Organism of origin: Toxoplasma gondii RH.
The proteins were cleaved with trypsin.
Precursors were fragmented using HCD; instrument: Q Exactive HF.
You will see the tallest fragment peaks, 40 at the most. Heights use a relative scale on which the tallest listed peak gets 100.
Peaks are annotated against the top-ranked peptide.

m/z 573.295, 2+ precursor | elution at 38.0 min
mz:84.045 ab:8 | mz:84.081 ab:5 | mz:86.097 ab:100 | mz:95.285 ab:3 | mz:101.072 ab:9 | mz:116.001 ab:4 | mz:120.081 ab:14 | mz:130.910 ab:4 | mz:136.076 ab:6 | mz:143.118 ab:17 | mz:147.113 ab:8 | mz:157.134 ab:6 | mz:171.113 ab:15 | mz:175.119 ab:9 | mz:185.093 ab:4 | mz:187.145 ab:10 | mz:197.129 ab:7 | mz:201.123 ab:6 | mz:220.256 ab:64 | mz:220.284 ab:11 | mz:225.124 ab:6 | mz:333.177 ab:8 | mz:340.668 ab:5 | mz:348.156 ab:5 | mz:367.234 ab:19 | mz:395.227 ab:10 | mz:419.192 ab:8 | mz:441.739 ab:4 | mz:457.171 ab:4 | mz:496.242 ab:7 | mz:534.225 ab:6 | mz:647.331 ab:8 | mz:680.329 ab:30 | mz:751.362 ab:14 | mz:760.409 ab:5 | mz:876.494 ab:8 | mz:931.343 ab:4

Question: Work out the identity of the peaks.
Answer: 84.045 a1; 84.081 immonium K-NH3; 86.097 immonium L/I; 101.072 immonium Q; 136.076 immonium Y; 143.118 LG-CO internal; 147.113 y1; 171.113 LG internal; 185.093 PS internal; 197.129 a2; 225.124 b2; 333.177 y3; 340.668 y6²⁺; 348.156 PSY internal; 367.234 a4; 395.227 b4; 419.192 APSY internal; 496.242 y4; 680.329 y6; 751.362 y7

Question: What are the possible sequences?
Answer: [-17.0265]-QLGLAPSYADK
Match probability: 99%